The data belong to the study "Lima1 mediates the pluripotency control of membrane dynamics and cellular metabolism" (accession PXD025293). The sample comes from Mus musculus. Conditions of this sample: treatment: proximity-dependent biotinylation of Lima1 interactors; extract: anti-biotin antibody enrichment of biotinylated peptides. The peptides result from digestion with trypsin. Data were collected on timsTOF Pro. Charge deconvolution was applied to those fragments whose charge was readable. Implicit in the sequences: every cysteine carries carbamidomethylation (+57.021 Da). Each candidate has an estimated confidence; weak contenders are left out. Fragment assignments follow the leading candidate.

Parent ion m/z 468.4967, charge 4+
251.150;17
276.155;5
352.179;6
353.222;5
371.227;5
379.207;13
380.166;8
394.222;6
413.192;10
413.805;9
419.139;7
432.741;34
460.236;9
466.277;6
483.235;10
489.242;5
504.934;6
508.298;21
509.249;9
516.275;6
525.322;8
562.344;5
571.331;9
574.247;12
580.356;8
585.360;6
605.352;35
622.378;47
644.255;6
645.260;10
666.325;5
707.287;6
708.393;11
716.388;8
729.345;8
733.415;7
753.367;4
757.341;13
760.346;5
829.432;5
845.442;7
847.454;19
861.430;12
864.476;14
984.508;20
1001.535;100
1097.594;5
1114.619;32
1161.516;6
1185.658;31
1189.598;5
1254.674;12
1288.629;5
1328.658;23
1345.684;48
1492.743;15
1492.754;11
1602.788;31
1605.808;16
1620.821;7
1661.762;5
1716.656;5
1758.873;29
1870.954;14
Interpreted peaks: 525.322 y4 | 622.378 y5 | 864.476 y7 | 432.741 y7++ | 1001.535 y8 | 1114.619 y9 | 1185.658 y10 | 1345.684 y11 | 1492.754 y12 | 1620.821 y13 | 251.150 b2 | 379.207 b3 | 757.341 b6 | 508.298 y4-NH3 | 605.352 y5-NH3 | 733.415 y6-NH3 | 847.454 y7-NH3 | 984.508 y8-NH3 | 1097.594 y9-NH3 | 509.249 b4-NH3 | 729.345 a6 | 1870.954 parent | 380.166 int(HNQ) | 413.192 int(HQF)
Proposed sequence: LHQFCALHNQPPRPR, almost certain, 99%
Modifications: only the fixed ones
Formula: C82H127N29O20S
Calculated mass: 1869.9533 Da
Explained intensity: 60%
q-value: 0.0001
Protein's organism: Mus musculus
Specificity: one end was not made by the enzyme
Residues the ladder does not order: L1-H2, N9-Q10, P12-R15